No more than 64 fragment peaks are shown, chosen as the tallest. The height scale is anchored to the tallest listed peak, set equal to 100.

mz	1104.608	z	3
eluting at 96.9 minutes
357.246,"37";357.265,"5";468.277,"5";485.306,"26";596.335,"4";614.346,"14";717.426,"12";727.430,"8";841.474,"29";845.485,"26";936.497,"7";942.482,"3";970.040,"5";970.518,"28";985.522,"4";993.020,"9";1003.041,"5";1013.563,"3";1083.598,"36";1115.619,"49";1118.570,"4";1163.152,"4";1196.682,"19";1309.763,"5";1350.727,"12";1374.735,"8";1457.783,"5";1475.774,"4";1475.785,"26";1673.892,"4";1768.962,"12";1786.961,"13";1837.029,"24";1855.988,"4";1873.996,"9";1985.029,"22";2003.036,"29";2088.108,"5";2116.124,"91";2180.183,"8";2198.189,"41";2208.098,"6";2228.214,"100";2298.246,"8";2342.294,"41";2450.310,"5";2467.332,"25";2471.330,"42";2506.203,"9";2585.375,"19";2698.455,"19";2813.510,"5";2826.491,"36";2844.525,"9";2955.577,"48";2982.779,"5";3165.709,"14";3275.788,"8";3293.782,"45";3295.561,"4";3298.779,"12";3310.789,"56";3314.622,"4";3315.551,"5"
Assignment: KTVQLFQPATPYTPTLSELIIENIEQPLK, probability 99%
Modifications: none | Intensity explained: 65% | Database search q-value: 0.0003 | Order not fixed by the main ion series: K1-F6, P8-A9, P11-Y12, P14-T15, P27-L28
Peaks accounted for: y3 at 357.246, y4-NH3 at 468.277, y4 at 485.306, y5-H2O at 596.335, y5 at 614.346, b6 at 717.426, y6 at 727.430, y7 at 841.474, b7 at 845.485, y8 at 970.518, b18-H2O^2 at 993.020, b9 at 1013.563, y9 at 1083.598, y10 at 1196.682, y11 at 1309.763, b12 at 1374.735, b13-H2O at 1457.783, b13 at 1475.785, b15 at 1673.892, b16-H2O at 1768.962, b16 at 1786.961, y16 at 1837.029, b17-H2O at 1855.988, b17 at 1873.996, b18-H2O at 1985.029, b18 at 2003.036, b19 at 2116.124, y19-H2O at 2180.183, y19 at 2198.189, b21 at 2342.294, y22-NH3 at 2450.310, y22 at 2467.332, b22 at 2471.330, b23 at 2585.375, b24 at 2698.455, b26 at 2955.577, b28 at 3165.709

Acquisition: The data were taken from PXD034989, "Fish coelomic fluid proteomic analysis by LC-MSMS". Enzyme: trypsin. The instrument was timsTOF Pro.